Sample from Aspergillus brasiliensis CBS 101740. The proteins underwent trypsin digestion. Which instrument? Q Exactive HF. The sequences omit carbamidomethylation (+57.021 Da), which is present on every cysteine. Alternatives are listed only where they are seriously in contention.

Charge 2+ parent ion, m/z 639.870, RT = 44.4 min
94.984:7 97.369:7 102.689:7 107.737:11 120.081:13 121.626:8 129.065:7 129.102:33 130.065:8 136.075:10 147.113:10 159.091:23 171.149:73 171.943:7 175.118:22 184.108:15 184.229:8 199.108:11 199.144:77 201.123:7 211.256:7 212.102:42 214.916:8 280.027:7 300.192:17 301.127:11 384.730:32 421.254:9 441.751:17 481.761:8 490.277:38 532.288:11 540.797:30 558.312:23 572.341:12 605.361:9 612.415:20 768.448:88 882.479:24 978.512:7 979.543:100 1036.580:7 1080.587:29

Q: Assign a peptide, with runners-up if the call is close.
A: VVTPNPLHFVR
Conf.: secure, 99%

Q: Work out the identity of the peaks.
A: 175.118 [y1+] | 421.254 [y3+] | 558.312 [y4+] | 768.448 [y6+] | 384.730 [y6++] | 882.479 [y7+] | 441.751 [y7++] | 979.543 [y8+] | 490.277 [y8++] | 1080.587 [y9+] | 540.797 [y9++] | 199.144 [b2+] | 300.192 [b3+] | 481.761 [y8-NH3++] | 532.288 [y9-NH3++] | 171.149 [a2+] | 184.108 [internal PN-CO] | 199.108 [internal TP] | 201.123 [internal VT] | 212.102 [internal PN] | 120.081 [imm(F)]

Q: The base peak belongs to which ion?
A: The signal at m/z 979.543 corresponds to y8+, namely the last 8 residues (PNPLHFVR), charge 1+.